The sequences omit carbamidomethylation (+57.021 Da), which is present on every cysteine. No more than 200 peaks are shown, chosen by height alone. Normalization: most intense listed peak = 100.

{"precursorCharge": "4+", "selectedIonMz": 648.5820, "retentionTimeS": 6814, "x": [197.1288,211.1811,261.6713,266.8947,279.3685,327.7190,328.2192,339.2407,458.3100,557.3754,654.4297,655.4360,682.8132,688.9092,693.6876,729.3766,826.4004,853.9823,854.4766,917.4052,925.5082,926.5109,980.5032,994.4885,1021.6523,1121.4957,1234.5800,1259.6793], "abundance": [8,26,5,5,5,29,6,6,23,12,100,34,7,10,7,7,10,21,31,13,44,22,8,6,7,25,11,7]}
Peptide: TFSHELSDFGLESTTGEVPVVAIR
Estimated confidence: probable
Mods: none
Formula: C115H179N29O39
Monoisotopic mass: 2590.2915 Da
Mass error: +2.9 ppm
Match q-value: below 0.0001
Protein match: Protein disulfide-isomerase A3 (Pdia3, P27773)
Position in protein: 306-329
Observed mass: 2590.299 Da
Stretches of unproven order: T1-D8, F9-G10, E12-V18, V21-R24
What each peak is: internal-VP (197.1288) | y6 2+ (327.7190) | y6 2+ isotope (328.2192) | y4 (458.3100) | y5 (557.3754) | y6 (654.4297) | y6 isotope (655.4360) | b8 (917.4052) | b10 (1121.4957) | b11 (1234.5800)

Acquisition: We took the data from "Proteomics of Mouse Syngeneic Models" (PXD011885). Sample organism: Mus musculus. Experimental condition: strain: EMT6; tumor type: breast cancer; extract: membrane-enriched fraction. Protein digestion was performed with trypsin. MS/MS on Q Exactive, fragmentation by HCD.